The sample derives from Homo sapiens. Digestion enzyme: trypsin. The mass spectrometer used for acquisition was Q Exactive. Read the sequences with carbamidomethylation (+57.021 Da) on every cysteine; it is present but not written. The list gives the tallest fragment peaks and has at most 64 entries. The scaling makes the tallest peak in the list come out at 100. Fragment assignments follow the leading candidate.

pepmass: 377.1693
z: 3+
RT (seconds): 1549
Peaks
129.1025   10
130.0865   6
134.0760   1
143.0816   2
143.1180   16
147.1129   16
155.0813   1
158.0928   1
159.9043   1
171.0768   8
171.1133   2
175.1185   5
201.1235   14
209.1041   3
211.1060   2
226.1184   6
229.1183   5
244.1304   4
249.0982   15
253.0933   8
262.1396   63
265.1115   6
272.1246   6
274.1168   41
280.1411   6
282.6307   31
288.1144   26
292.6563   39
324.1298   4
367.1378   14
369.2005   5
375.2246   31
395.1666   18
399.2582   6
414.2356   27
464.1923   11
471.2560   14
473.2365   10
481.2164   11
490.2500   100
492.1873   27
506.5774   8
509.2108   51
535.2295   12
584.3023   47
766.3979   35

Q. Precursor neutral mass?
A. In daltons, 1128.486, from (m/z − 1.00728) × 3.

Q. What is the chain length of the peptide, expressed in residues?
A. 10 residues in total.

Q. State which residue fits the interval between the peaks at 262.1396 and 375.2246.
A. Subtraction gives 113.0850, which matches the residue mass of leucine or isoleucine (L/I) (113.0841).

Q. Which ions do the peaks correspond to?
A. 147.11 is y1 +K, 262.14 is y2 +D, 375.22 is y3 +I, 490.25 is y4 +D, 143.08 is b2 +AA, 280.14 is b3 +H, 395.17 is b4 +D, 509.21 is b5 +N, 129.10 is y1-H2O, 130.09 is y1-NH3, 244.13 is y2-H2O, 492.19 is b5-NH3, 481.22 is a5, 201.12 is internal-DI-CO, 209.10 is internal-AH, 229.12 is internal-DI, 253.09 is internal-HD, 324.13 is internal-AHD, 367.14 is internal-HDN

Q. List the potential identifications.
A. AAHDNMDIDK
Posterior probability: 0.99
Alternatives: none found

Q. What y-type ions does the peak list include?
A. y1, y2, y3 and y4.

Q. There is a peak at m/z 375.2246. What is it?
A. You are looking at y3 at m/z 375.2246, which corresponds to the last 3 residues (IDK), charge 1+.

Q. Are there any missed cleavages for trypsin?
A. It has none.